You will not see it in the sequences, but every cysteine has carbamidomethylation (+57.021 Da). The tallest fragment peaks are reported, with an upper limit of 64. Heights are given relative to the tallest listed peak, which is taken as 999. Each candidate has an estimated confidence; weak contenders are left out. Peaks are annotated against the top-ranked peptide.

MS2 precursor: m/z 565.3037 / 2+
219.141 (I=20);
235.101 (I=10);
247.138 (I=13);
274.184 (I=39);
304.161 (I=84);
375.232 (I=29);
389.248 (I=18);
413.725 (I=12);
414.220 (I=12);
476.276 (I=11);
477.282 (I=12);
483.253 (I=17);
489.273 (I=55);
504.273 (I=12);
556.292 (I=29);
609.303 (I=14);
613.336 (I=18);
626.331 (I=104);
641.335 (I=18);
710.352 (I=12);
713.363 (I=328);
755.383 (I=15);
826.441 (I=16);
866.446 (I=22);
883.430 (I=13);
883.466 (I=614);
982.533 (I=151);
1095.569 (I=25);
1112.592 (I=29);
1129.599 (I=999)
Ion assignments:
274.184 y2+ +VR
375.232 y3+ +T
489.273 y4+ +N
626.331 y5+ +H
713.363 y6+ +S
826.441 y7+ +L
413.725 y7++
883.466 y8+ +G
982.533 y9+ +V
247.138 b2+ +FV
304.161 b3+ +G
504.273 b5+ +LS
641.335 b6+ +H
755.383 b7+ +N
609.303 y5-NH3+
866.446 y8-NH3+
483.253 y9-NH3++
613.336 a6+
556.292 precursor-H2O++
1129.599 precursor+
Sequences that fit:
- FVGLSHNTVR: very strong, 99%
Modifications: none | Formula: C50H80N16O14 | Calculated monoisotopic mass: 1128.6040 Da | Mass error: -9.9 ppm | Share of listed intensity explained: 94% | Bonds covered: 8 of 9 | Stretches of unproven order: V9-R10

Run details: The enzyme used for digestion was trypsin.